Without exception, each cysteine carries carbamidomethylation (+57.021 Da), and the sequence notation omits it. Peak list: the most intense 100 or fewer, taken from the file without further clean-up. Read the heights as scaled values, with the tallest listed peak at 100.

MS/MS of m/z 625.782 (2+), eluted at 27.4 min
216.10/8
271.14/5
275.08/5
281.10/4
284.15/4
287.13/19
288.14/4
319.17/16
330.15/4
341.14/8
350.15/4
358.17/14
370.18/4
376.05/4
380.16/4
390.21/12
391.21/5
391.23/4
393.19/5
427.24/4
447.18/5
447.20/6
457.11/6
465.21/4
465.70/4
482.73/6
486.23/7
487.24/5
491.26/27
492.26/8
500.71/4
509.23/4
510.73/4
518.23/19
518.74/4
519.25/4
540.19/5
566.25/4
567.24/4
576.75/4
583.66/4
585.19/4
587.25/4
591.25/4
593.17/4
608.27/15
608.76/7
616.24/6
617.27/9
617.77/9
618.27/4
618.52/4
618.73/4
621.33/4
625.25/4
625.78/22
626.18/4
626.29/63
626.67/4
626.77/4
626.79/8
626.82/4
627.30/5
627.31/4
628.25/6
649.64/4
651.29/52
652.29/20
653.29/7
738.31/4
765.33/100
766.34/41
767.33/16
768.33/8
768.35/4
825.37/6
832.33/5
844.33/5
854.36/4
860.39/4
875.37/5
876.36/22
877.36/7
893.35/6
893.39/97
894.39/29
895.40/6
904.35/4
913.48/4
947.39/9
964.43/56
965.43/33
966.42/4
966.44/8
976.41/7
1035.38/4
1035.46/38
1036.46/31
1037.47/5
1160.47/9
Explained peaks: 216.10 is b2; 271.14 is int. AAQ; 275.08 is int. NC; 287.13 is b3; 288.14 is b3 isotope; 319.17 is y3; 341.14 is b4-NH3; 358.17 is b4; 390.21 is y4; 391.21 is y4 isotope; 447.20 is y8++; 486.23 is b5; 491.26 is y5; 492.26 is y5 isotope; 509.23 is y10-H2O++; 518.23 is y10++; 566.25 is y11-H2O++; 617.27 is p-NH3++; 617.77 is p-NH3++ isotope; 618.27 is p-NH3++ 2nd isotope; 625.78 is p++; 651.29 is y6; 652.29 is y6 isotope; 765.33 is y7; 766.34 is y7 isotope; 767.33 is y7 2nd isotope; 844.33 is b8-NH3; 875.37 is y8-H2O; 876.36 is y8-NH3; 877.36 is y8-NH3 isotope; 893.39 is y8; 894.39 is y8 isotope; 895.40 is y8 2nd isotope; 947.39 is y9-NH3; 964.43 is y9; 965.43 is y9 isotope; 966.44 is y9 2nd isotope; 1035.46 is y10; 1036.46 is y10 isotope; 1037.47 is y10 2nd isotope
Leading candidate: TNAAQNCTAGSR
Confidence: 0.99
Elemental formula: C46H79N19O20S; Theoretical neutral mass: 1249.5469 Da; Backbone bonds with an ion: 8 of 11; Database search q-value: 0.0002; Precursor neutral mass: 1249.549 Da; Order not fixed by the main ion series: T1-N2, G10-R12

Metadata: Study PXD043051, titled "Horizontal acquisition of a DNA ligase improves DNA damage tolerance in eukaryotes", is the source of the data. Sample: Adineta vaga. Experimental condition: material: whole animal soluble protein extract. The digestion used trypsin. Mass spectrometer used: timsTOF Pro.